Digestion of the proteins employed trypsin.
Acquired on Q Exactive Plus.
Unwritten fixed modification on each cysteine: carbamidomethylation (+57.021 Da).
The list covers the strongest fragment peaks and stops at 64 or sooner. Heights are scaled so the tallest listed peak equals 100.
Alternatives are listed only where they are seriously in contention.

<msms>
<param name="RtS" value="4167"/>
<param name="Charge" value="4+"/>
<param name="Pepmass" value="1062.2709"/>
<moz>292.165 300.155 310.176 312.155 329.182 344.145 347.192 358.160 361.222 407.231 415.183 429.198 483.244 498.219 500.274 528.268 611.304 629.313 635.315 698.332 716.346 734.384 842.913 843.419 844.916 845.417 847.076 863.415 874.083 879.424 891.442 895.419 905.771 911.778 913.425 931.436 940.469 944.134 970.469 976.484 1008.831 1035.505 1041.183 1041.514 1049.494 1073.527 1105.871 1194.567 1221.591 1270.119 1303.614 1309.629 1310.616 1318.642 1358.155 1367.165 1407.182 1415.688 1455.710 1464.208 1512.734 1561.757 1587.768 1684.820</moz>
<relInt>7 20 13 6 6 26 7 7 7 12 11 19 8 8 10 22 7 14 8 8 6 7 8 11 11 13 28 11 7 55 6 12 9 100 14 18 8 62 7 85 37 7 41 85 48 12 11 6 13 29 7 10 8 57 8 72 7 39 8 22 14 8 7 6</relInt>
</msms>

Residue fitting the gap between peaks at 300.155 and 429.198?
Peak-to-peak difference 129.043; matches glutamate (E), residue mass 129.043.

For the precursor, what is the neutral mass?
4245.054 Da, which is the difference m/z − 1.00728 multiplied by 4.

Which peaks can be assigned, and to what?
| m/z | ion |
|---|---|
| 347.192 | y3 +EAK |
| 635.315 | y5 +CK |
| 734.384 | y6 +V |
| 1049.494 | y9 +GEE |
| 844.916 | y15²⁺ |
| 1221.591 | y22²⁺ |
| 1270.119 | y23²⁺ +P |
| 847.076 | y23³⁺ |
| 1318.642 | y24²⁺ +P |
| 879.424 | y24³⁺ |
| 1367.165 | y25²⁺ +P |
| 911.778 | y25³⁺ |
| 1415.688 | y26²⁺ +P |
| 944.134 | y26³⁺ |
| 1464.208 | y27²⁺ +P |
| 976.484 | y27³⁺ |
| 1512.734 | y28²⁺ +P |
| 1008.831 | y28³⁺ |
| 1041.183 | y29³⁺ +P |
| 1105.871 | y31³⁺ +PP |
| 300.155 | b3 +ALD |
| 429.198 | b4 +E |
| 528.268 | b5 +V |
| 629.313 | b6 +T |
| 716.346 | b7 +S |
| 931.436 | b9 +SQ |
| 329.182 | y3-H2O |
| 845.417 | y7-H2O |
| 1309.629 | y24-H2O²⁺ |
| 1358.155 | y25-H2O²⁺ |
| 1407.182 | y26-NH3²⁺ |
| 1455.710 | y27-NH3²⁺ |
| 611.304 | b6-H2O |
| 698.332 | b7-H2O |
| 913.425 | b9-H2O |
| 500.274 | a5 |
| 292.165 | int(PPP) |
| 344.145 | int(DEV) |
| 358.160 | int(LDE) |
| 415.183 | int(LDGE) |
| 1041.514 | y29³⁺+i |

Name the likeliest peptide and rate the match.
ALDEVTSSQPPPPPPPPPPAQEAQESAPRLDGEEVCKEAK
Certainty: near certain, 99%
Also possible: -

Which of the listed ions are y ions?
y3, y5, y6, y9, y15, y22, y23, y24, y25, y26, y27, y28, y29 and y31.

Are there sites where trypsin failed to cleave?
The number of missed sites is 2: after R29 and K37.